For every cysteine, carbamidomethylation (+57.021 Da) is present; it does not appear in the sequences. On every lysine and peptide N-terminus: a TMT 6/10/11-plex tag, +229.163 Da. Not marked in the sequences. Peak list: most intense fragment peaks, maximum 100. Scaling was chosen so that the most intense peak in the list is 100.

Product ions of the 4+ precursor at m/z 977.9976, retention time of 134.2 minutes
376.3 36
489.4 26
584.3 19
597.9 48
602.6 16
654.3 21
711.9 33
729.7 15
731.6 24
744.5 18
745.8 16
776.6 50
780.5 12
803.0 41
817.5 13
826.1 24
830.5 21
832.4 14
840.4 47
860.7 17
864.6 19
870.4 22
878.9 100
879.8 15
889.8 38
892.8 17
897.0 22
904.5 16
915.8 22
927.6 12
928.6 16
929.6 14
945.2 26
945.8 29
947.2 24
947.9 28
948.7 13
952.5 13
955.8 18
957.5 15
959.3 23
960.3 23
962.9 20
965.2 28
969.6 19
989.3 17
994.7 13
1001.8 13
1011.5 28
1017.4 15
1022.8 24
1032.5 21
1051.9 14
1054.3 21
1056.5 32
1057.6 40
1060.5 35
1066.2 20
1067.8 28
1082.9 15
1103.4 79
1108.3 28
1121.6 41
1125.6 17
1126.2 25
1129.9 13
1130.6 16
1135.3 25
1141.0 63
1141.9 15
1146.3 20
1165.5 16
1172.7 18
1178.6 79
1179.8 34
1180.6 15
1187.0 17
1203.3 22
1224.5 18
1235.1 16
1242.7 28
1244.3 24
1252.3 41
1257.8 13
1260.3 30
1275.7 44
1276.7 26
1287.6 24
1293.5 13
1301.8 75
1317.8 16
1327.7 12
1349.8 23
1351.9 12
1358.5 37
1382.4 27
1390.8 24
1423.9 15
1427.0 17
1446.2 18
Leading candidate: EQQEAIEHIDEVQNEIDRLN[Deamidated]EQASEEILK
Assignment confidence: strong
Other possibilities: EQQEAIEHIDEVQNEIDRLNEQ[Deamidated]ASEEILK (very weak)
Formula: C160[13C]8H272N42[15N]2O62
Taxon: Homo sapiens
Measured neutral mass: 3907.961 Da
Annotated peaks (first sequence): y1 376.3 | y2 489.4 | b8(2+) 597.9 | y3 602.6 | b9(2+) 654.3 | b10(2+) 711.9 | y4 731.6 | b4 744.5 | b11(2+) 776.6 | b18(3+) 803.0 | b12(2+) 826.1 | y5 860.7 | b20(3+) 878.9 | b6 928.6 | b14(2+) 947.2 | b7 1057.6 | b25(3+) 1060.5 | y16(2+) 1066.2 | b26(3+) 1103.4 | b17(2+) 1125.6 | b27(3+) 1141.0 | y19(2+) 1244.3 | b19(2+) 1260.3 | y9 1275.7 | y9 13C 1276.7 | y20(2+) 1301.8 | b20(2+) 1317.8 | y21(2+) 1358.5 | b21(2+) 1382.4 | y10 1390.8 | y22(2+) 1427.0 | b22(2+) 1446.2

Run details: Derived from Homo sapiens. Proteolysis: trypsin. Spectra from Orbitrap Fusion Lumos, fragmentation method CID. Fragment m/z values are accurate only to about 0.5.